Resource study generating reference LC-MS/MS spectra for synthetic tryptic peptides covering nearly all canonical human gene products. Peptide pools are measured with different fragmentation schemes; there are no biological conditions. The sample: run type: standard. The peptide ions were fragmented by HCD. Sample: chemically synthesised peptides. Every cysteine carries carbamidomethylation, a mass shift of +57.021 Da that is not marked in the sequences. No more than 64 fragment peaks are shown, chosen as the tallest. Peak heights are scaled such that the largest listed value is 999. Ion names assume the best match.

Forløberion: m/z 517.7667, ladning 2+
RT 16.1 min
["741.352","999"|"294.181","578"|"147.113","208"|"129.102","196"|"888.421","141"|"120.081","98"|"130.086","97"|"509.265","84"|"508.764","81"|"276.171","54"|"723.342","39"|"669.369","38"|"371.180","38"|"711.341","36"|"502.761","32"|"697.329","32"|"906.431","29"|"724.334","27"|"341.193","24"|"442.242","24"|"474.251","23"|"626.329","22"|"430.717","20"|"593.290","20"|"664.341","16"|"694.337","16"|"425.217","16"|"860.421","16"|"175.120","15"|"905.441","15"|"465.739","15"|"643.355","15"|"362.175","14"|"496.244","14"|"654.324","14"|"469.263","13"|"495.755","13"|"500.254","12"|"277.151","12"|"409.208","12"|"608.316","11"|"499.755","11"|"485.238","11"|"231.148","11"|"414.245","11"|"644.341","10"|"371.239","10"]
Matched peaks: y1 +K = 147.113, y2 +F = 294.181, y3 +D = 409.208, y4 +S = 496.244, y5 +P = 593.290, y6 +T = 694.337, y8^2 +PR = 474.251, b3 +SPR = 341.193, b4 +T = 442.242, b6 +PS = 626.329, b7 +D = 741.352, b7^2 = 371.180, b8 +F = 888.421, y1-H2O = 129.102, y1-NH3 = 130.086, y2-H2O = 276.171, y2-NH3 = 277.151, y8-NH3^2 = 465.739, b4-NH3 = 425.217, b6-H2O = 608.316, b7-H2O = 723.342, b7-H2O^2 = 362.175, a4 = 414.245, a8 = 860.421, precursor-H2O^2 = 508.764, internal PRTPSD = 654.324, F immonium = 120.081, precursor-H2O^2+i = 509.265
Matches:
1) SPRTPSDFK, 0.99
Modified residues: none
Calculated monoisotopic mass: 1033.5193 Da
Precursor mass error: -0.4 ppm
Explained intensity: 89%
Backbone bonds with an ion: 7 of 8
Residues the ladder does not order: P2-R3